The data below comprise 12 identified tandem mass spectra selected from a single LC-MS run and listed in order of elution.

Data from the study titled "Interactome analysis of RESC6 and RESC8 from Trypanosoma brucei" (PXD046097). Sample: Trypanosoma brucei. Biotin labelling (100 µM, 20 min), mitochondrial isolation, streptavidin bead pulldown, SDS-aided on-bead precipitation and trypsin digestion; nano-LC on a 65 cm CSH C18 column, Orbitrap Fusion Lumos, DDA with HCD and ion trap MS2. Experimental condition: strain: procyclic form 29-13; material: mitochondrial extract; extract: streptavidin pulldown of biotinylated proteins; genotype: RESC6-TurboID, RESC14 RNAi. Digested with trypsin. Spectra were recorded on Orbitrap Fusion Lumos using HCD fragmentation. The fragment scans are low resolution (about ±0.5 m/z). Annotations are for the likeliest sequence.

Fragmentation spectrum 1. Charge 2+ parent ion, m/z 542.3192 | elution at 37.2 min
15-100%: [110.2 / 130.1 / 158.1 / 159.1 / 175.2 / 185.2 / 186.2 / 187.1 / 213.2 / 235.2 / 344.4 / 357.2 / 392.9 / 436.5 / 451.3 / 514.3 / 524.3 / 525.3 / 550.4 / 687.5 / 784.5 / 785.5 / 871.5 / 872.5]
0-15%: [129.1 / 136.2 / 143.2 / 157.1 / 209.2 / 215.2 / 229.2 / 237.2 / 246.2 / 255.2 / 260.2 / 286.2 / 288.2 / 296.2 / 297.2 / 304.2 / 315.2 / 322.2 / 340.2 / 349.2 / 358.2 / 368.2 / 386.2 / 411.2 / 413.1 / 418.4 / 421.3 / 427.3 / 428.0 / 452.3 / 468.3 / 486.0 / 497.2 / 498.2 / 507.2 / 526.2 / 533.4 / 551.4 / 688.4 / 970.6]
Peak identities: 175.2 [y1 +R], 288.2 [y2 +L], 451.3 [y3 +Y], 550.4 [y4 +V], 687.5 [y5 +H], 344.4 [y5++], 784.5 [y6 +P], 392.9 [y6++], 871.5 [y7 +S], 436.5 [y7++], 970.6 [y8 +V], 486.0 [y8++], 213.2 [b2 +LV], 157.1 [y1-H2O], 158.1 [y1-NH3], 185.2 [a2], 533.4 [prec-H2O++], 110.2 [Imm-H], 136.2 [Imm-Y], 452.3 [y3 isotope], 551.4 [y4 isotope], 688.4 [y5 isotope], 785.5 [y6 isotope], 872.5 [y7 isotope]
Possible sequences:
  LVSPHVYLR (confidence 99%)

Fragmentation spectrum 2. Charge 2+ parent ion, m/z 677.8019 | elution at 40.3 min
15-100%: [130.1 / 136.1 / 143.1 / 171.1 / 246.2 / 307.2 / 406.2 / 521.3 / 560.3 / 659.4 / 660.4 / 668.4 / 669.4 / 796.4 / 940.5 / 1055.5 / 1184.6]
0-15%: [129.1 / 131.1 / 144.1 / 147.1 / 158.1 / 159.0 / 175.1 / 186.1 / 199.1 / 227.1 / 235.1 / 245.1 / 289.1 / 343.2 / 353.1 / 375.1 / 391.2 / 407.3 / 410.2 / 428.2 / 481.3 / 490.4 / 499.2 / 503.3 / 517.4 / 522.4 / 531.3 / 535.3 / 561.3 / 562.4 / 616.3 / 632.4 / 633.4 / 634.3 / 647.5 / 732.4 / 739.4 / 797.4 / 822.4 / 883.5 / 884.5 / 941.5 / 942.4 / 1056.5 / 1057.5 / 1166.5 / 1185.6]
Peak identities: 147.1 [y1 +K], 307.2 [y2 +C[Carbamidomethyl]], 406.2 [y3 +V], 521.3 [y4 +D], 668.4 [y5 +F], 739.4 [y6 +A], 796.4 [y7 +G], 883.5 [y8 +S], 940.5 [y9 +G], 1055.5 [y10 +D], 1184.6 [y11 +E], 171.1 [b2 +GI], 616.3 [b7], 129.1 [y1-H2O], 130.1 [y1-NH3], 289.1 [y2-H2O], 503.3 [y4-H2O], 1166.5 [y11-H2O], 143.1 [a2], 531.3 [a6], 407.3 [y3 isotope], 797.4 [y7 isotope], 884.5 [y8 isotope], 941.5 [y9 isotope], 1056.5 [y10 isotope], 1185.6 [y11 isotope]
Possible sequences:
  GIEDGSGAFDVC[Carbamidomethyl]K (confidence 99%)

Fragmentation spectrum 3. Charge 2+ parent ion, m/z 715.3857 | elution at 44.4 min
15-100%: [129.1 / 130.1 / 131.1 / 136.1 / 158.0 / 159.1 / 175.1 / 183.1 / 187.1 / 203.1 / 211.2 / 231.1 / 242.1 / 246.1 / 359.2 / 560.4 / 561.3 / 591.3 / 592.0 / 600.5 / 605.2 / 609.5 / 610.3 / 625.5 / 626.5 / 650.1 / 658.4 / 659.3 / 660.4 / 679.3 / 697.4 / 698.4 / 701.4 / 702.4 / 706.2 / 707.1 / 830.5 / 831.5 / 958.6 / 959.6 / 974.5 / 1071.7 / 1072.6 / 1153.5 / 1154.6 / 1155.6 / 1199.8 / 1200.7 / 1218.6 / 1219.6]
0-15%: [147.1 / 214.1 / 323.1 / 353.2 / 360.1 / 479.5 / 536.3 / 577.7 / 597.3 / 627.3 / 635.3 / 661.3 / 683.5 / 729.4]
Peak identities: 175.1 [y1 +R], 246.1 [y2 +A], 701.4 [y6], 830.5 [y7 +E], 958.6 [y8 +K], 1071.7 [y9 +L], 536.3 [y9++], 1199.8 [y10 +Q], 650.1 [y11++ +V], 231.1 [b2 +MV], 359.2 [b3 +Q], 729.4 [b6 +LKE], 158.0 [y1-NH3], 683.5 [y6-H2O], 203.1 [a2], 600.5 [b5 or y10++], 706.2 [prec-H2O++], 159.1 [Imm-W], 360.1 [b3 isotope], 702.4 [y6 isotope], 831.5 [y7 isotope], 959.6 [y8 isotope], 1072.6 [y9 isotope], 1200.7 [y10 isotope]
Possible sequences:
  MVQLKEPWATAR (confidence 99%)

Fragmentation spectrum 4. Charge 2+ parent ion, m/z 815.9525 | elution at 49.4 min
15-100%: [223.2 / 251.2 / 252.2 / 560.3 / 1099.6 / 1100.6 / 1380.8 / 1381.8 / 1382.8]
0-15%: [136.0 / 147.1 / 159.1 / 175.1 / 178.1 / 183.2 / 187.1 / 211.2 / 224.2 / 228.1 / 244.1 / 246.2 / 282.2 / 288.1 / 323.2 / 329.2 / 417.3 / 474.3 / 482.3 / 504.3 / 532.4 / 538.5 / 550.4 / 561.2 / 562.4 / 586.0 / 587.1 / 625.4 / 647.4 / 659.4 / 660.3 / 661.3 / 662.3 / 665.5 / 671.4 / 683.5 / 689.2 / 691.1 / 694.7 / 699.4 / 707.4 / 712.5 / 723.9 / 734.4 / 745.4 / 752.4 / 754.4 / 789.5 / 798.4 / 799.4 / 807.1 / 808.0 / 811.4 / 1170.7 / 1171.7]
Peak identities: 175.1 [y1 +R], 288.1 [y2 +L], 417.3 [y3 +E], 660.3 [y5 +QD], 1099.6 [y9], 1170.7 [y10 +A], 586.0 [y10++], 1380.8 [y12 +PL], 691.1 [y12++], 251.2 [b2 +HL], 712.5 [b7-H2O], 223.2 [a2], 504.3 [a5], 550.4 [y9++ or b10++], 807.1 [prec-H2O++], 1100.6 [y9 isotope], 1171.7 [y10 isotope], 1381.8 [y12 isotope]
Possible sequences:
  HLPLAPTQLQDELR (confidence 99%)

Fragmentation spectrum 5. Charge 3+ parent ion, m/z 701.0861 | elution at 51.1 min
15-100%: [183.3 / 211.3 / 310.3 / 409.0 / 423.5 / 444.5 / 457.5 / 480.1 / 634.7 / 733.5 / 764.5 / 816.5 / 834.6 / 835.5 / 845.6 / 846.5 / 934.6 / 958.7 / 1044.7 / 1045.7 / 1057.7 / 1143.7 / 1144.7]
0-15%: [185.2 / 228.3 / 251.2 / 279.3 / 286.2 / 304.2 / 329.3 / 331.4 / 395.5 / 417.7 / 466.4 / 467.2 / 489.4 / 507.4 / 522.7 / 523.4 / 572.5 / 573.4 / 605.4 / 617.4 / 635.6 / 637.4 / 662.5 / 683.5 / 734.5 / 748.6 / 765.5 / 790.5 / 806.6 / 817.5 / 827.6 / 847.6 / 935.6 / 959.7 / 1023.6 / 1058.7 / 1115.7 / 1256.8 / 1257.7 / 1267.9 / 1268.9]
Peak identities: 507.4 [y5], 748.6 [y7 +LK], 845.6 [y8 +P], 958.7 [y9 +L], 480.1 [y9++], 1057.7 [y10 +V], 1267.9 [y12 +PL], 634.7 [y12++], 605.4 [b5], 662.5 [b6 +G], 733.5 [b7 +A], 834.6 [b8 +T], 466.4 [b9++ +P], 1044.7 [b10 +L], 1143.7 [b11 +V], 572.5 [b11++], 1256.8 [b12 +L], 489.4 [y5-H2O], 617.4 [y6-H2O], 827.6 [y8-H2O], 816.5 [b8-H2O], 806.6 [a8], 1115.7 [a11], 423.5 [y12+++ or y8++], 734.5 [b7 isotope], 835.5 [b8 isotope], 846.5 [y8 isotope], 959.7 [y9 isotope], 1045.7 [b10 isotope], 1058.7 [y10 isotope], 1144.7 [b11 isotope], 1257.7 [b12 isotope], 1268.9 [y12 isotope]
Possible sequences:
  RLTSFGATPLVLPLKTTSAK (confidence 99%)

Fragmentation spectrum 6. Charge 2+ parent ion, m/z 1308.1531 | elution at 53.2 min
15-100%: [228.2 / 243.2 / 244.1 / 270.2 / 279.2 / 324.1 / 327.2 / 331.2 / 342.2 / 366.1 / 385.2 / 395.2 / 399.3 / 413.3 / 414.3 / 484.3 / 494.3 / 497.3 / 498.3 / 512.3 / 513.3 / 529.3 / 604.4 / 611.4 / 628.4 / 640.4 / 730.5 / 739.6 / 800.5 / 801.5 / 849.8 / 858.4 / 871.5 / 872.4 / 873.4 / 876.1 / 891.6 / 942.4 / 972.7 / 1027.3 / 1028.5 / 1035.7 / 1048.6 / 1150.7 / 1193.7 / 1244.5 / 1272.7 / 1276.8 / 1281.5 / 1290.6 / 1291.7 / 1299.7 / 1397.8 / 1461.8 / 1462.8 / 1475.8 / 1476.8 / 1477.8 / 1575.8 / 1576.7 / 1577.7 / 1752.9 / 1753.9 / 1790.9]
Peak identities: 244.1 [y2 +PK], 497.3 [y5 +GPV], 800.5 [y8 +GM[Oxidation]V], 1290.6 [y14], 1461.8 [y16 +GN], 1575.8 [y17 +N], 243.2 [b2 +EL], 342.2 [b3 +V], 413.3 [b4 +A], 512.3 [b5 +V], 611.4 [b6 +V], 324.1 [b3-H2O], 395.2 [b4-H2O], 494.3 [b5-H2O], 1193.7 [b12-H2O], 385.2 [a4], 484.3 [a5], 414.3 [b4 isotope], 498.3 [y5 isotope], 513.3 [b5 isotope], 1291.7 [y14 isotope], 1462.8 [y16 isotope], 1576.7 [y17 isotope]
Possible sequences:
  ELVAVVQSTLNGNGSSGSDGM[Oxidation]VGPVPK (confidence 90%)

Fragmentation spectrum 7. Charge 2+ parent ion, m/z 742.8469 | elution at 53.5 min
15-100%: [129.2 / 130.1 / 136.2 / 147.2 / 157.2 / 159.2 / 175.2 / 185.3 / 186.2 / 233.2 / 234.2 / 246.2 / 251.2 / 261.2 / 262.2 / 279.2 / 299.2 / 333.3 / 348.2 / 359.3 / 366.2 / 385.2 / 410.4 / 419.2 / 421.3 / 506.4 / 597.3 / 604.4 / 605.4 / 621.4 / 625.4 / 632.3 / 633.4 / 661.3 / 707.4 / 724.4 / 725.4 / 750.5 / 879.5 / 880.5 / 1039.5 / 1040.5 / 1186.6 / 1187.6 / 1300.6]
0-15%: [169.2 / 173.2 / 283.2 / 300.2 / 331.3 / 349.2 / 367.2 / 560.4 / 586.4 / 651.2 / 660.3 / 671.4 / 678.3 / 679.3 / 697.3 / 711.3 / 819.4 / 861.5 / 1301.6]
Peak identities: 175.2 [y1 +R], 246.2 [y2 +A], 359.3 [y3 +L], 506.4 [y4 +F], 621.4 [y5 +D], 750.5 [y6 +E], 879.5 [y7 +E], 1039.5 [y8 +C[Carbamidomethyl]], 1186.6 [y9 +F], 1300.6 [y10 +N], 185.3 [b2 +LA], 299.2 [b3 +N], 604.4 [y5-NH3], 861.5 [y7-H2O], 157.2 [a2], 707.4 [a6], 880.5 [y7 isotope], 1040.5 [y8 isotope], 1187.6 [y9 isotope], 1301.6 [y10 isotope]
Possible sequences:
  LANFC[Carbamidomethyl]EEDFLAR (confidence 99%)

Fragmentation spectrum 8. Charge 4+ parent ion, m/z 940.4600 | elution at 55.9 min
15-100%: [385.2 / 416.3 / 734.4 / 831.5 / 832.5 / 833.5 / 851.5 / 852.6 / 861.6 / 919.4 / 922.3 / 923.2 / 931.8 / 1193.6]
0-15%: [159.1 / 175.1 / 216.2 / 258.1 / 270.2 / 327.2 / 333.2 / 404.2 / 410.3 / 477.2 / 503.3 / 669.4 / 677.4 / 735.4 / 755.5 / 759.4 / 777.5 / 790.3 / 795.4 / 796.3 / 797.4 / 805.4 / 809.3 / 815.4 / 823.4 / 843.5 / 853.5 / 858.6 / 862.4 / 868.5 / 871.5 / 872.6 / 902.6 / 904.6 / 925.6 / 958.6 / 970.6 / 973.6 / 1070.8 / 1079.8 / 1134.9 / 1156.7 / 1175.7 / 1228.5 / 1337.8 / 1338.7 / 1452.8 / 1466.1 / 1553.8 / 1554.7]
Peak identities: 175.1 [y1 +R], 477.2 [y5], 677.4 [y7 +SL], 734.4 [y8 +G], 831.5 [y9 +P], 416.3 [y9++], 902.6 [y10 +A], 973.6 [y11 +A], 1175.7 [y13 +SD], 958.6 [y19++], 1079.8 [y21++ +EI], 216.2 [b2 +SK], 871.5 [b9], 970.6 [b10 +V], 1156.7 [b12 +AD], 843.5 [a9], 1228.5 [b23++ or y24++], 735.4 [y8 isotope], 832.5 [y9 isotope], 872.6 [b9 isotope]
Possible sequences:
  SKPLASTSVVADFGLQEIC[Carbamidomethyl]EAHNESDAAPGSLSSGAR (confidence 90%)

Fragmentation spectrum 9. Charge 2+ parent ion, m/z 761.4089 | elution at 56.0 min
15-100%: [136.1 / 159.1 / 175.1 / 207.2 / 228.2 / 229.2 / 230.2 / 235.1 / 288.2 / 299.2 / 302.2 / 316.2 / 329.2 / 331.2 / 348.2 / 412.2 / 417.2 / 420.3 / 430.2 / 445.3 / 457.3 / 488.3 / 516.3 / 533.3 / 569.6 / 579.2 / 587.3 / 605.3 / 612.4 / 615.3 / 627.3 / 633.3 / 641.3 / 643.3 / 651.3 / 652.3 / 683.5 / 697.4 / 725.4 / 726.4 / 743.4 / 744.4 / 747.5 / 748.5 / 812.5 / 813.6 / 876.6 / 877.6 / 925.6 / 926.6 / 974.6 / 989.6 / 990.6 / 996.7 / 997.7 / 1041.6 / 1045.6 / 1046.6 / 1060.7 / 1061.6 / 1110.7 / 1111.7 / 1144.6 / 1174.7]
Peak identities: 175.1 [y1 +R], 288.2 [y2 +L], 747.5 [y6], 876.6 [y7 +E], 989.6 [y8 +L], 1060.7 [y9 +A], 1174.7 [y10 +N], 235.1 [b2 +YA], 348.2 [b3 +L], 533.3 [b5 +NA], 974.6 [b9], 516.3 [b5-NH3], 207.2 [a2], 748.5 [y6 isotope], 877.6 [y7 isotope], 990.6 [y8 isotope], 1061.6 [y9 isotope]
Possible sequences:
  YALNALEAQM[Oxidation]ILR (confidence 99%)

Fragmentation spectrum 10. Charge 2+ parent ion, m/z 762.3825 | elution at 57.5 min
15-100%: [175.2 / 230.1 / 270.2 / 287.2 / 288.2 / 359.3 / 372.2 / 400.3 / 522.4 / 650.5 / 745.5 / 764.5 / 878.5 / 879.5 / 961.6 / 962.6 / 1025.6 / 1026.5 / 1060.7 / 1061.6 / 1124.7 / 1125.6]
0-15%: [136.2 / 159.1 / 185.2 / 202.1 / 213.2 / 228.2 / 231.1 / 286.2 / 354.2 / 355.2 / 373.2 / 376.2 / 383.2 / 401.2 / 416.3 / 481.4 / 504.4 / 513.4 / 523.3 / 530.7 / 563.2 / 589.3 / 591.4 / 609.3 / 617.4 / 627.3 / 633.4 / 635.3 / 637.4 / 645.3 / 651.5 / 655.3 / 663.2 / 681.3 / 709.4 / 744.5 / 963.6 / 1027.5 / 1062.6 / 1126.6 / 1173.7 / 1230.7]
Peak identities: 175.2 [y1 +R], 359.3 [y3 +AI], 522.4 [y4 +Y], 650.5 [y5 +Q], 878.5 [y7 +DI], 1025.6 [y8 +M[Oxidation]], 513.4 [y8++], 1124.7 [y9 +V], 230.1 [b2 +ND], 287.2 [b3 +G], 400.3 [b4 +L], 504.4 [y4-H2O], 633.4 [y5-NH3], 745.5 [y6-H2O], 213.2 [b2-NH3], 270.2 [b3-NH3], 383.2 [b4-NH3], 481.4 [b5-H2O], 202.1 [a2], 372.2 [a4], 136.2 [Imm-Y], 401.2 [b4 isotope], 523.3 [y4 isotope], 651.5 [y5 isotope], 879.5 [y7 isotope], 1026.5 [y8 isotope], 1125.6 [y9 isotope]
Possible sequences:
  NDGLVM[Oxidation]DIQYAIR (confidence 99%)

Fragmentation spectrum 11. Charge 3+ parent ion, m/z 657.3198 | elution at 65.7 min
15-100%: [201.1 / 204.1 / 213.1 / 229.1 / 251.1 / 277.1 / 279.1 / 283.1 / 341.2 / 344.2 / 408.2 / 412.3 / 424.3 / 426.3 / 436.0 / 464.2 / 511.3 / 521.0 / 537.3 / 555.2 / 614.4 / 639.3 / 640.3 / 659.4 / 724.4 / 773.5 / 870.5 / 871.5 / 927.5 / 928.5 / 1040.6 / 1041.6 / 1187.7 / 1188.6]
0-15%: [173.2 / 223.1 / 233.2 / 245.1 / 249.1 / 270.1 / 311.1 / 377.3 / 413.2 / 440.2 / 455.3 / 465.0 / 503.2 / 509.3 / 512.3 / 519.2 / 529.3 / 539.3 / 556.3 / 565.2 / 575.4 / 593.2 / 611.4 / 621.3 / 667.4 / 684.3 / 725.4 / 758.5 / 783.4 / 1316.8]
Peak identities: 204.1 [y2 +GK], 341.2 [y3 +H], 412.3 [y4 +A], 511.3 [y5 +V], 773.5 [y7 +DF], 870.5 [y8 +P], 436.0 [y8++], 927.5 [y9 +G], 464.2 [y9++], 1040.6 [y10 +L], 521.0 [y10++], 1187.7 [y11 +F], 1316.8 [y12 +E], 229.1 [b2 +VE], 344.2 [b3 +D], 783.4 [b6 +YFE], 455.3 [y9-H2O++], 201.1 [a2], 413.2 [y4 isotope], 512.3 [y5 isotope], 928.5 [y9 isotope], 1041.6 [y10 isotope], 1188.6 [y11 isotope]
Possible sequences:
  VEDYFEFLGPDFVAHGK (confidence 99%)

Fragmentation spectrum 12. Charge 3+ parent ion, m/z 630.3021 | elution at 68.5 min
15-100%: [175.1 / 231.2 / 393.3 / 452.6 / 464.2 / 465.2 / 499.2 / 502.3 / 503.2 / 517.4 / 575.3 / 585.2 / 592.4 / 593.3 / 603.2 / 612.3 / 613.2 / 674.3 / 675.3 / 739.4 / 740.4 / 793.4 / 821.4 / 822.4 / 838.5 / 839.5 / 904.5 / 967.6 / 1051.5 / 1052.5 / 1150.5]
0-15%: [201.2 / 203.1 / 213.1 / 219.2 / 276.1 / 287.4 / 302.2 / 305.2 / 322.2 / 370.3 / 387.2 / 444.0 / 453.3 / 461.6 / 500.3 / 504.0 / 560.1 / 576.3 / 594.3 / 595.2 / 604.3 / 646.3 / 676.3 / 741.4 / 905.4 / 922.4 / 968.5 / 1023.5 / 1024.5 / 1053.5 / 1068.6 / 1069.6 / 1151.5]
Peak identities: 175.1 [y1 +R], 322.2 [y2 +F], 393.3 [y3 +A], 464.2 [y4 +A], 592.4 [y5 +Q], 739.4 [y6 +F], 838.5 [y7 +V], 967.6 [y8 +E], 1068.6 [y9 +T], 387.2 [b3 +RDD], 502.3 [b4 +D], 603.2 [b5 +T], 302.2 [b5++], 674.3 [b6 +A], 821.4 [b7 +F], 922.4 [b8 +T], 1051.5 [b9 +E], 1150.5 [b10 +V], 305.2 [y2-NH3], 585.2 [b5-H2O], 904.5 [b8-H2O], 517.4 [b9-H2O++], 646.3 [a6], 793.4 [a7], 575.3 [y5-NH3 or a5], 465.2 [y4 isotope], 593.3 [y5 isotope], 604.3 [b5 isotope], 675.3 [b6 isotope], 740.4 [y6 isotope], 822.4 [b7 isotope], 839.5 [y7 isotope], 905.4 [b8-H2O isotope], 968.5 [y8 isotope], 1052.5 [b9 isotope], 1069.6 [y9 isotope], 1151.5 [b10 isotope]
Possible sequences:
  RDDDTAFTEVFQAAFR (confidence 99%)